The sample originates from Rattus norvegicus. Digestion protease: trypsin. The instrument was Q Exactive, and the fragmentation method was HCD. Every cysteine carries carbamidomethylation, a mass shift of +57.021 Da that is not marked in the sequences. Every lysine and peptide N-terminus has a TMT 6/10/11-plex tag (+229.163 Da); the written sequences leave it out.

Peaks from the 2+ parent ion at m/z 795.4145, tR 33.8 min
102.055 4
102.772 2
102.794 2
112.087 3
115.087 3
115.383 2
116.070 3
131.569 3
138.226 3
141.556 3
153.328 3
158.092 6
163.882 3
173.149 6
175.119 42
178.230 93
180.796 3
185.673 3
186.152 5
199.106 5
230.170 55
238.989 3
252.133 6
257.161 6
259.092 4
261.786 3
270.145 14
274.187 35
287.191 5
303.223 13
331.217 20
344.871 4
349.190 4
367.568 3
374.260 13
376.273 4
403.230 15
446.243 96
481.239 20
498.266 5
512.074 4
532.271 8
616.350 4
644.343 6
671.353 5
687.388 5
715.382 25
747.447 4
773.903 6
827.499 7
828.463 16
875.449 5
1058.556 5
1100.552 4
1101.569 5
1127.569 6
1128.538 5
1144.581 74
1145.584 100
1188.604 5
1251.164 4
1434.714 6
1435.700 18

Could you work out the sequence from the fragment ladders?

The precursor at m/z 795.4145, charge 2+, has a neutral mass of 1588.814 Da.

Beginning at water plus a proton (19.018), read the y ions from the C-terminus:
y1 175.119: +156.101 = R
y2 274.187: +99.068 = V
y3 403.230: +129.043 = E
y4 532.271: +129.041 = E
y? 875.449: +343.178 = an unresolved gap
y? 1144.581: +269.132 = an unresolved gap
The gap from the last y ion to the whole peptide (MH+) is 445.24, which corresponds to a gap that may be D + T, or E + S, after taking off the terminal +229.16 (this step gives no order)

b series (read from the N-terminus; start 1.007, a proton):
b1 331.217: +330.210 = T with the terminal +229.16
b2 446.243: +115.026 = D
b4 644.343: +198.100 = a gap that may be P + T (this step gives no order)
b5 715.382: +71.039 = A
b6 828.463: +113.081 = L/I
b8 1058.556: +230.093 = a gap that may be E + T, or M + V (this step gives no order)

These steps get as far as TD{198.100}AL{230.093}EEVR, leaving the gaps open. Any L could be I.

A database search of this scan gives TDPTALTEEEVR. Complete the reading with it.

198.100: PT, 198.100 by calculation
230.093: TE, 230.090 by calculation
The whole peptide comes to 1588.815 Da, against 1588.814 measured.

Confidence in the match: 99%
Peak identities:
175.12	y1
274.19	y2
403.23	y3
532.27	y4
875.45	y7
1144.58	y10
331.22	b1
446.24	b2
644.34	b4
715.38	b5
828.46	b6
1058.56	b8
158.09	y1-NH3
257.16	y2-NH3
303.22	a1
616.35	a4
687.39	a5
199.11	internal PT
252.13	internal PTA-H2O
259.09	internal EE
270.15	internal PTA
102.06	imm E
112.09	imm R-NH3
230.17	tag ion
1145.58	y10 isotope